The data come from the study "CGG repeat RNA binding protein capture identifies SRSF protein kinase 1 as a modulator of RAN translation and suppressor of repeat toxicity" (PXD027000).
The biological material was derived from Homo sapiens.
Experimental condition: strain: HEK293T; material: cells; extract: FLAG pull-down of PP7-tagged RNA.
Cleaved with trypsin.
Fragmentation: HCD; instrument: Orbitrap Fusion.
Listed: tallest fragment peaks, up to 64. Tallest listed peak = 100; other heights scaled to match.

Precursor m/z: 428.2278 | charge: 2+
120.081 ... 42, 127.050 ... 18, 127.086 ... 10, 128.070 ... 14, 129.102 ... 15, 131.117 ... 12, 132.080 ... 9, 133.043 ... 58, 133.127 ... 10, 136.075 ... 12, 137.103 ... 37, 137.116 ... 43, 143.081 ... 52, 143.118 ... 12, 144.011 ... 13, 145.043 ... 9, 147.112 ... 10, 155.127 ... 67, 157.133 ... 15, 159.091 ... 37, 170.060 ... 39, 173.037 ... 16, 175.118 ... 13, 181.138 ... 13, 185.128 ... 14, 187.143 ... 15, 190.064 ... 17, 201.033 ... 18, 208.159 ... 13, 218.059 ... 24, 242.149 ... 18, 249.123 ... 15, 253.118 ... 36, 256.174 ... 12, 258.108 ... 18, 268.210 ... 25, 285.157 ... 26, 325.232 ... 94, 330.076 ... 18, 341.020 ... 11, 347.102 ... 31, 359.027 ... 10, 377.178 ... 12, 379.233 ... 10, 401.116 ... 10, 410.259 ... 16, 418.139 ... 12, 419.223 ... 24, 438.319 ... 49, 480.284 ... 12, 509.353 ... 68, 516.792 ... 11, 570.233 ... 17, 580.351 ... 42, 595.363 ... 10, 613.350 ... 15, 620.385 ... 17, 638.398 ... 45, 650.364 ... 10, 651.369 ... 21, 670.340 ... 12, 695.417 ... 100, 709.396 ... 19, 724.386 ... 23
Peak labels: 133.043: a1, 137.116: y1-H2O, 155.127: y1, 157.133: int(AL-CO), 185.128: int(AL), 190.064: a2, 218.059: b2, 242.149: int(ALG), 258.108: int(GEA), 268.210: y2, 325.232: y3, 347.102: b3, 418.139: b4, 419.223: precursor-H2O++, 438.319: y4, 509.353: y5, 570.233: b6-H2O, 620.385: y6-H2O, 638.398: y6, 695.417: y7
Top hit: C[Carbamidomethyl]GEALGLK[Label:13C(6)15N(2)] 99%
PTMs: carbamidomethylation on C1 and a heavy SILAC label on K8
Monoisotopic mass: 854.4411 Da
Precursor error: -0.1 ppm
Share of listed intensity explained: 49%
Protein: General transcription factor II-I (GTF2I, P78347)
Residues: 745-752
Precursor neutral mass: 854.441 Da
Residues the ladder does not order: none